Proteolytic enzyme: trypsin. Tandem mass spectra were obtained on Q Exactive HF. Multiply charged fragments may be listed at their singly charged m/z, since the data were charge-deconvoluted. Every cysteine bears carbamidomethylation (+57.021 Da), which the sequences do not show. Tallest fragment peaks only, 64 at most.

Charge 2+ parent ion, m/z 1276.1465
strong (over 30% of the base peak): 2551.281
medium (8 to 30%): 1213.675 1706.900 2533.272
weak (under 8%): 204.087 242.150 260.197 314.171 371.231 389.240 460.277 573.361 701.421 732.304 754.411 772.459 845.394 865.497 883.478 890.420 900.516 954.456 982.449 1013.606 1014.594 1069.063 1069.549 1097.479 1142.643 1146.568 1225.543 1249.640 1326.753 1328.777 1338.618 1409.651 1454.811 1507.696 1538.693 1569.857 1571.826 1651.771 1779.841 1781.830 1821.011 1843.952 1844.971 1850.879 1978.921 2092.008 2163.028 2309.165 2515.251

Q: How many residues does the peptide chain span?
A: The peptide is 23 residues long.

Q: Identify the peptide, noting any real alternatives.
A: LEGDSTELHDQIAELQAQIAELK, almost certain, 99%

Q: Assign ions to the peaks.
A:
242.150 internal-QI
260.197 y_2
314.171 internal-IAE
371.231 y_3-H2O
389.240 y_3
460.277 y_4
573.361 y_5
701.421 y_6
732.304 b_7
772.459 y_7
845.394 b_8
883.478 y_8-NH3
890.420 b_16 2+
900.516 y_8
954.456 a_9
982.449 b_9
1013.606 y_9
1069.063 y_19 2+
1097.479 b_10
1142.643 y_10
1146.568 b_21 2+
1213.675 y_11
1225.543 b_11
1326.753 y_12
1338.618 b_12
1409.651 b_13
1454.811 y_13
1538.693 b_14
1569.857 y_14
1651.771 b_15
1706.900 y_15
1779.841 b_16
1850.879 b_17
1978.921 b_18
2092.008 b_19
2163.028 b_20
2309.165 y_21
2551.281 prec

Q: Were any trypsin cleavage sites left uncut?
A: No site was missed.

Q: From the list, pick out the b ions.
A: b7, b8, b9, b10, b11, b12, b13, b14, b15, b16, b17, b18, b19, b20 and b21.

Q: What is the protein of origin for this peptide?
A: Myosin-9 isoform X1 (myh9b, A0AC58J082), residues 1056 to 1078.

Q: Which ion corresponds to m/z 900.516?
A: m/z: 900.516 | Ion: y_8 | Description: the last 8 residues (QAQIAELK), charge 1+